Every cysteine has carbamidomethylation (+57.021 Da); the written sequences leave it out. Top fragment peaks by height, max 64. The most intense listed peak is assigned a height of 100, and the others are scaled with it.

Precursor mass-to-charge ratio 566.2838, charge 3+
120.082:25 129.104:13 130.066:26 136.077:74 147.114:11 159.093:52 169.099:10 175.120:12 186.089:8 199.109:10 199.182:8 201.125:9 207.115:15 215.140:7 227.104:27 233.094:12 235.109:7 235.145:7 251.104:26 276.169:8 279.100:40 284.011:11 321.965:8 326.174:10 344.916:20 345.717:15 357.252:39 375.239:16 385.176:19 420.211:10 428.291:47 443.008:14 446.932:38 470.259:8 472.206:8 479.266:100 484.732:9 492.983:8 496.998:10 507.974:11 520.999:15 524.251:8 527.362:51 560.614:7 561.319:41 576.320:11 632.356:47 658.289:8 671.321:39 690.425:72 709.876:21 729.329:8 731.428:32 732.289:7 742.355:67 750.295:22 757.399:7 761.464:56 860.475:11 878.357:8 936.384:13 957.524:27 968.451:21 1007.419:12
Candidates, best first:
  YDPATN(deam)SWAYVAPLK | firm
Mods: deamidation on N6
Molecular formula: C80H113N17O24
Monoisotopic mass: 1695.8144 Da
Backbone bonds with an ion: 8 of 14
Neutral mass: 1695.830 Da
Residues the ladder does not order: Y1-D2, P3-S7, P13-L14
Peak identities:
immonium Y: 136.077
y(6): 690.425
y(7): 761.464
immonium W: 159.093
y(5): 527.362
y(4): 428.291
b(2): 279.100
y(3): 357.252
a(2): 251.104
b(7): 750.295
y(13)++: 709.876
DPAT internal: 385.176
y(6)++: 345.717
b(8): 936.384
y(1)-H2O: 129.104
b(9): 1007.419
y(1): 147.114
PATN(deam)SW internal: 658.289
PATN(deam)S internal: 472.206
precursor-NH3+++: 560.614
b(7)-H2O: 732.289

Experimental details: Sample species: Homo sapiens. Proteins were proteolysed with trypsin. These are HCD spectra.